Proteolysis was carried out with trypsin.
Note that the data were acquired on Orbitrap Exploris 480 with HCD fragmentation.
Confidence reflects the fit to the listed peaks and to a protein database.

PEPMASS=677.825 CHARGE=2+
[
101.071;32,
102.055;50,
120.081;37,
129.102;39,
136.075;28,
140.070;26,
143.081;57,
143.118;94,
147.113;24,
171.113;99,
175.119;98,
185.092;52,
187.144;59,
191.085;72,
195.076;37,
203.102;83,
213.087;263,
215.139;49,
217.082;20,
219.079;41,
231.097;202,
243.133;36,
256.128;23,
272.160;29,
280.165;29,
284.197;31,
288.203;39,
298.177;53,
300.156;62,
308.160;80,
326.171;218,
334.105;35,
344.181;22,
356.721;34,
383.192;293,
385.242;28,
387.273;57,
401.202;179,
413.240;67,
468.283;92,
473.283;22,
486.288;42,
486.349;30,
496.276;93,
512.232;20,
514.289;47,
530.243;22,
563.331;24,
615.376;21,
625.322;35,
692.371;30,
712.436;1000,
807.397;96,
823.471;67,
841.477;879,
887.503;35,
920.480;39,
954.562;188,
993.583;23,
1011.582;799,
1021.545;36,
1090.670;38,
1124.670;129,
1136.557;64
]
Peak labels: 175.119 y1, 563.331 y4, 692.371 y5, 807.397 y6, 920.480 y7, 1136.557 y9, 219.079 b2, 334.105 b3, 191.085 a2, 101.071 imm Q, 102.055 imm E, 120.081 imm F
Best match: SMDTIDEFIQR
Match confidence: very likely
Could also be: none
Elemental formula: C57H91N15O21S | Calculated mass: 1353.6235 Da | Order taken from the database: S1-M2, F8-Q10
Likely co-fragmented peptide: ETIGIEPEVVIR/2 at m/z 677.88, with 231.097 b2, 288.203 y2, 344.181 b3, 387.273 y3, 401.202 b4, 514.289 b5, 712.436 y6, 841.477 y7, 954.562 y8, 1011.582 y9, 1124.670 y10